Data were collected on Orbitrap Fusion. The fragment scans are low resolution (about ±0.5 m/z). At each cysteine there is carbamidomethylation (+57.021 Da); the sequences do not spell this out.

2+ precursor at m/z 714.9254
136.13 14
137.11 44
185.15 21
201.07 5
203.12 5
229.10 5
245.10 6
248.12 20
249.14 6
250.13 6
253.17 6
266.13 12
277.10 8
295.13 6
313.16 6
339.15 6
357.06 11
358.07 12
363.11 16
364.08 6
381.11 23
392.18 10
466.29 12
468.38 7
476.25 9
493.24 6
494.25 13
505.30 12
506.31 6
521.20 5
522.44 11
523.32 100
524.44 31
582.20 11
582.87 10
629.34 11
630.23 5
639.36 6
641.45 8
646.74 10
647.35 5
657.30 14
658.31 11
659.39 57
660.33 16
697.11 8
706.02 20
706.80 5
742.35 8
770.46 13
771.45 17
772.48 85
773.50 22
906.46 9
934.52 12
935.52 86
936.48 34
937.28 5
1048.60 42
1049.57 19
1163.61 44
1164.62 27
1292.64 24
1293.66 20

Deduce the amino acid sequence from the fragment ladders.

Precursor m/z = 714.9254, charge = 2+, neutral mass = 1427.836 Da.

From a start of water plus a proton (19.018), the y ions read from the C-terminal end:
y 185.15: +166.13 = an unassigned stretch
y 313.16: +128.01 = K/Q
y 523.32: +210.16 = a mass that would fit L/I + P
y 659.39: +136.07 = an unassigned stretch
y 772.48: +113.09 = L/I
y 935.52: +163.04 = Y
y 1048.60: +113.08 = L/I
y 1163.61: +115.01 = D
y 1292.64: +129.03 = E
Going from the last y ion to the whole peptide (MH+): 136.20 = an unassigned stretch

The b ions, taken from the N-terminus, build up from a proton (1.007):
b2 266.13: +265.12 = a mass that would fit H + K/Q
b3 381.11: +114.98 = D
b4 494.25: +113.14 = L/I
b5 657.30: +163.05 = Y
b6 770.46: +113.16 = L/I
b 906.46: +136.00 = an unassigned stretch

Partial sequence: <gap 136.20>EDLYL<gap 136.00><gap 210.16>(K/Q)<gap 166.13>. Mass does not tell L from I, so L stands for either.

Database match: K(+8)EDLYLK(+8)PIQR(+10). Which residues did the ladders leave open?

The gap of 136.20 is K(+8), calculated 136.109.
The gap of 136.00 is K(+8), calculated 136.109.
The gap of 210.16 is PI, calculated 210.137.
The gap of 166.13 is R(+10), calculated 166.109.
Total: 1427.835 Da calculated, 1427.836 Da from the precursor.

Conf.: near certain
Interpreted peaks:
| m/z | ion |
|---|---|
| 136.13 | imm Y |
| 185.15 | y1 |
| 248.12 | b2-H2O |
| 266.13 | b2 |
| 295.13 | y2-H2O |
| 313.16 | y2 |
| 363.11 | b3-H2O |
| 381.11 | b3 |
| 466.29 | a4 |
| 468.38 | y7²⁺ |
| 476.25 | b4-H2O |
| 494.25 | b4 |
| 505.30 | y4-H2O |
| 523.32 | y4 |
| 524.44 | y4 isotope |
| 629.34 | a5 |
| 639.36 | b5-H2O |
| 641.45 | y5-H2O |
| 646.74 | y10²⁺ |
| 657.30 | b5 |
| 659.39 | y5 |
| 660.33 | y5 isotope |
| 706.02 | parent-H2O²⁺ |
| 742.35 | a6 |
| 770.46 | b6 |
| 772.48 | y6 |
| 773.50 | y6 isotope |
| 906.46 | b7 |
| 935.52 | y7 |
| 936.48 | y7 isotope |
| 1048.60 | y8 |
| 1049.57 | y8 isotope |
| 1163.61 | y9 |
| 1164.62 | y9 isotope |
| 1292.64 | y10 |
| 1293.66 | y10 isotope |